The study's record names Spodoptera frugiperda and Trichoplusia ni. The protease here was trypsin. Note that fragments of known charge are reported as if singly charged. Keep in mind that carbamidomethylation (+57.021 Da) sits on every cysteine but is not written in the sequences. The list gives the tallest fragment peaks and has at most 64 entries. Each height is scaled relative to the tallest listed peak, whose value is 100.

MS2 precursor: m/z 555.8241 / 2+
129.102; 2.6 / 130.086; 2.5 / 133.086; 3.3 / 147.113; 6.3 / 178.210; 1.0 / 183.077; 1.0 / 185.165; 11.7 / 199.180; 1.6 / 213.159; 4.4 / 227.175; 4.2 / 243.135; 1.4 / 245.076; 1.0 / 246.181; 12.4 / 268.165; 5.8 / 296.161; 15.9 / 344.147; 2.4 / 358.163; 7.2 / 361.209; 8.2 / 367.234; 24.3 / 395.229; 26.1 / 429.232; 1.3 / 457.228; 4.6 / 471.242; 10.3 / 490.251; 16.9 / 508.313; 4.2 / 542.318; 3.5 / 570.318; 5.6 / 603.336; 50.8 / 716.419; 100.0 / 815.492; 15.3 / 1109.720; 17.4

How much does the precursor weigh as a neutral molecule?
The expression (m/z − 1.00728) × 2 evaluates to 1109.634 Da.

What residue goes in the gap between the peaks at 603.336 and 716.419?
Gap: 113.083 | Match: leucine or isoleucine (L/I) | Residue mass: 113.084

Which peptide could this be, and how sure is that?
[-17.0265]-QALVLLEDVK [99%]

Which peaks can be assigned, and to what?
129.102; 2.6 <y1-H2O> / 130.086; 2.5 <y1-NH3> / 133.086; 3.3 <unknown> / 147.113; 6.3 <y1> / 178.210; 1.0 <unknown> / 183.077; 1.0 <b2> / 185.165; 11.7 <internal LV-CO> / 199.180; 1.6 <internal LL-CO> / 213.159; 4.4 <internal LV> / 227.175; 4.2 <internal LL> / 243.135; 1.4 <internal LE> / 245.076; 1.0 <internal ED> / 246.181; 12.4 <y2> / 268.165; 5.8 <a3> / 296.161; 15.9 <b3> / 344.147; 2.4 <internal EDV> / 358.163; 7.2 <internal LED> / 361.209; 8.2 <y3> / 367.234; 24.3 <a4> / 395.229; 26.1 <b4> / 429.232; 1.3 <unknown> / 457.228; 4.6 <internal LEDV> / 471.242; 10.3 <internal LLED> / 490.251; 16.9 <y4> / 508.313; 4.2 <b5> / 542.318; 3.5 <unknown> / 570.318; 5.6 <unknown> / 603.336; 50.8 <y5> / 716.419; 100.0 <y6> / 815.492; 15.3 <y7> / 1109.720; 17.4 <unknown>

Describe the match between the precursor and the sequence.
Using the theoretical m/z of 555.8239, one obtains an error of +0.4 ppm.

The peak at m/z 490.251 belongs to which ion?
m/z 490.251, ion y4, the last 4 residues (EDVK), charge 1+.

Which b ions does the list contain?
b2, b3, b4 and b5.